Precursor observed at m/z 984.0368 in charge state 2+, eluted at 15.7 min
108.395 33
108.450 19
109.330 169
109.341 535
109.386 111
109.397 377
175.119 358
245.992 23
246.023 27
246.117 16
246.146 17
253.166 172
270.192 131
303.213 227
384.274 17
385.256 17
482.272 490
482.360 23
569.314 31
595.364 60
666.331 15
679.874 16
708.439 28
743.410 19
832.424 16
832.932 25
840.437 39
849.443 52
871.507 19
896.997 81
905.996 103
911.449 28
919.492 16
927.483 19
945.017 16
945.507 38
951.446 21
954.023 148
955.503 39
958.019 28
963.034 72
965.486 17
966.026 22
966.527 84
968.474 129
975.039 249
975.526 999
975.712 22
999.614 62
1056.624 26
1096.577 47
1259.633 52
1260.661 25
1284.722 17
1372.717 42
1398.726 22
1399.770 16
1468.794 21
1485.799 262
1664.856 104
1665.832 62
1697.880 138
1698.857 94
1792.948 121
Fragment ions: 975.526 -> p-NH3^2 | 482.272 -> b4 | 175.119 -> y1 | 1485.799 -> y12 | 975.039 -> p-H2O^2 | 303.213 -> y2 | 253.166 -> b2-NH3 | 1697.880 -> y14 | 270.192 -> b2 | 968.474 -> y8 | 1792.948 -> b15 | 1664.856 -> b14 | 1259.633 -> y10 | 849.443 -> y14^2 | 1096.577 -> y9 | 1372.717 -> y11 | 840.437 -> y14-H2O^2 | 569.314 -> y4 | 911.449 -> y7 | 708.439 -> b6 | 1056.624 -> b9 | 832.932 -> b14^2 | 951.446 -> y8-NH3 | 871.507 -> b7 | 927.483 -> y15^2 | 743.410 -> y12^2 | 1284.722 -> b11 | 666.331 -> y5-NH3
Possible identities:
  LRPDLIYKGPMNHEKR: confident
Molecular formula: C87H143N27O23S | Cleavages seen: 12 of 15 | Species: Akkermansia muciniphila | Residues the ladder does not order: P3-D4, P10-M11, H13-E14

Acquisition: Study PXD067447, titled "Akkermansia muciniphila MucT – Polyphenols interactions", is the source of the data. The sample was taken from Akkermansia muciniphila ATCC BAA-835. Sample details: strain: MucT (ATCC BAA-835); material: cells; medium: basal medium; treatment: vehicle control; time: 21 h. The digest was prepared with trypsin. Data were collected with HCD fragmentation on Orbitrap Exploris 480.